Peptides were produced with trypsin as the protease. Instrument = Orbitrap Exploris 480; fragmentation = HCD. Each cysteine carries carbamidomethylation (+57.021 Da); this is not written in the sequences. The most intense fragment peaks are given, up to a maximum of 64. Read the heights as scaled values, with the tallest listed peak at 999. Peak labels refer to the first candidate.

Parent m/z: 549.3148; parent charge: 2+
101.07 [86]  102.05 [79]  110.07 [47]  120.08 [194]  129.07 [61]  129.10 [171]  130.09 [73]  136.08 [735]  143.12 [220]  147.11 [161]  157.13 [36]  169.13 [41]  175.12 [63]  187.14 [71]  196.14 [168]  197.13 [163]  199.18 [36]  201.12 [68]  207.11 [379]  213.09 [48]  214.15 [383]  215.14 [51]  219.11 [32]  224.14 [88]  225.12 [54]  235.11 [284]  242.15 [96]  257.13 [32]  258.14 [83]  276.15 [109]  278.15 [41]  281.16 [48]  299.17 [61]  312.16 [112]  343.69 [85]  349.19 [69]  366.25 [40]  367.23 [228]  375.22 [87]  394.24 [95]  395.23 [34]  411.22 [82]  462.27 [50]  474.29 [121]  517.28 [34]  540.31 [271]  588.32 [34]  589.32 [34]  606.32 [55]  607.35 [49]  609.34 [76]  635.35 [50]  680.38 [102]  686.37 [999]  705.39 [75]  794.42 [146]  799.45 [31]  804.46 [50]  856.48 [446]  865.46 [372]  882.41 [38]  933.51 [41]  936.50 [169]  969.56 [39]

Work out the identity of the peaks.
101.07: a1, 102.05: imm E, 129.10: y1-H2O, 130.09: y1-NH3, 147.11: y1, 213.09: internal-PD, 214.15: a2, 224.14: b2-H2O, 225.12: b2-NH3, 242.15: b2, 258.14: y2-H2O, 276.15: y2, 281.16: b3-H2O, 299.17: b3, 312.16: internal-PDV, 343.69: y6++, 375.22: y3, 394.24: b4-H2O, 411.22: internal-PDVV, 474.29: y4, 540.31: precursor-H2O++, 589.32: y5, 606.32: b6-H2O, 686.37: y6, 705.39: b7-H2O, 799.45: y7, 804.46: b8-H2O, 856.48: y8, 933.51: b9-H2O, 969.56: y9

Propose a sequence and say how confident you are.
QIGIPDVVEK
Confidence: 99%
Probably co-isolated: YAANAFLAMK (2+, m/z 550.28): 235.11: b2, 278.15: y2, 349.19: y3, 462.27: y4, 609.34: y5, 680.38: y6, 794.42: y7, 865.46: y8, 936.50: y9